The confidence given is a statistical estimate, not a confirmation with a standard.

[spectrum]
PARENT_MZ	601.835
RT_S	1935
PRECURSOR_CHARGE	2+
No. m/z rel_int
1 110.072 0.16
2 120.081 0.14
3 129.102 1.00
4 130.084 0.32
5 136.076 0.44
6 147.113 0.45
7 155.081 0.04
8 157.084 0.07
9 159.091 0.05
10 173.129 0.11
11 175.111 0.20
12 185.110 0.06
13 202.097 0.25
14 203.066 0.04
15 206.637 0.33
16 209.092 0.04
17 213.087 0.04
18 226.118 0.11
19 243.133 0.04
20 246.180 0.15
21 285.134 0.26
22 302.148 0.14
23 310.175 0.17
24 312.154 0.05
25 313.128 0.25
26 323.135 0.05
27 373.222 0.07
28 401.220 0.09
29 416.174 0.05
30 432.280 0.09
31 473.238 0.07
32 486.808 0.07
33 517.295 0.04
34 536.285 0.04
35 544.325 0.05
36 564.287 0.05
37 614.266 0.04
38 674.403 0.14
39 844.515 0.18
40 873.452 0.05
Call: DDKGILESVVK
ID confidence: 0.99
PTMs: none; Theoretical neutral mass: 1201.6554 Da; Explained intensity: 43%; Bonds covered: 8 of 10; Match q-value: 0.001; Source protein: CRISPR system Cmr endoribonuclease Cmr4 (cmr4, Q8U1S9); Protein positions: 160-170; Organism: Pyrococcus furiosus; Neutral mass: 1201.655 Da
Ions assigned: 147.11 -> y1; 246.18 -> y2; 432.28 -> y4; 674.40 -> y6; 844.52 -> y8; 486.81 -> y9^2+; 544.33 -> y10^2+; 416.17 -> b4; 129.10 -> y1-H2O; 130.08 -> y1-NH3; 203.07 -> a2

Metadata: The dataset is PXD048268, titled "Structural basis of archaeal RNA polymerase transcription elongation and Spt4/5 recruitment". Derived from Pyrococcus furiosus. Structure-function study of archaeal RNA polymerase and Spt4/5 in Pyrococcus furiosus. Affinity purification-mass spectrometry compared His-tagged RNA polymerase (rpoD-tagged strain) pulldowns with a His-tag-only control strain to identify interacting proteins, four replicates each. The sample: material: His-tag affinity eluate from cell lysate; genotype: His-tagged rpoD (RNA polymerase subunit D); treatment: pulldown bait: His-tagged RNA polymerase; time: 12 hours growth; medium: half-strength SME with yeast extract, peptone, pyruvate; setting: 95 °C, anaerobic. Peptides were produced with trypsin as the protease. Run on Q Exactive HF.